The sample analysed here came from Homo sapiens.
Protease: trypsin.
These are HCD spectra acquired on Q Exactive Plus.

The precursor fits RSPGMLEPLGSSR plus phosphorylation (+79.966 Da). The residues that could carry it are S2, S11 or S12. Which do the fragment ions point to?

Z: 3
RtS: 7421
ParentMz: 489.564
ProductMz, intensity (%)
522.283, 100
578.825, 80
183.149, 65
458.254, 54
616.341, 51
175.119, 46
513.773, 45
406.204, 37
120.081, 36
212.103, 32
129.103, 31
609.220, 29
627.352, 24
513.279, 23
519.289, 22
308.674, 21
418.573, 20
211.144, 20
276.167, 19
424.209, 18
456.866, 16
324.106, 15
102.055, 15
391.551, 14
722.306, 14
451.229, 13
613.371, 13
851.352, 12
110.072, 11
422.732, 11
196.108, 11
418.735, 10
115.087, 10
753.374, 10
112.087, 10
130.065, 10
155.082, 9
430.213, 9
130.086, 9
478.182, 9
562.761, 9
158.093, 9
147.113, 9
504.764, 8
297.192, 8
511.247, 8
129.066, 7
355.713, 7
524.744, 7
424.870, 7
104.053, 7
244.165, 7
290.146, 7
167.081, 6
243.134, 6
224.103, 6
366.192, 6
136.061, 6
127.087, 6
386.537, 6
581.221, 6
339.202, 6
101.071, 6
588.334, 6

What is seen for y4 at 406.204, b5 at 609.220 and y6 at 616.341 fits S2 and does not fit S11. It is S2, and not S12, that fits y4 at 406.204, b5 at 609.220 and y6 at 616.341. The modification sits at S2, so the peptide is RS[Phospho]PGMLEPLGSSR.

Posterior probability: 99%
Peak assignments: y6 at 616.341 | y1 at 175.119 | y4 at 406.204 | b5 at 609.220 | y5 at 519.289 | y6^2 at 308.674 | b2 at 324.106 | E immonium at 102.055 | b6 at 722.306 | b7 at 851.352 | b7-98 at 753.374 | R-17 immonium at 112.087 | b4 at 478.182 | y1-17 at 158.093 | b5-98 at 511.247 | M immonium at 104.053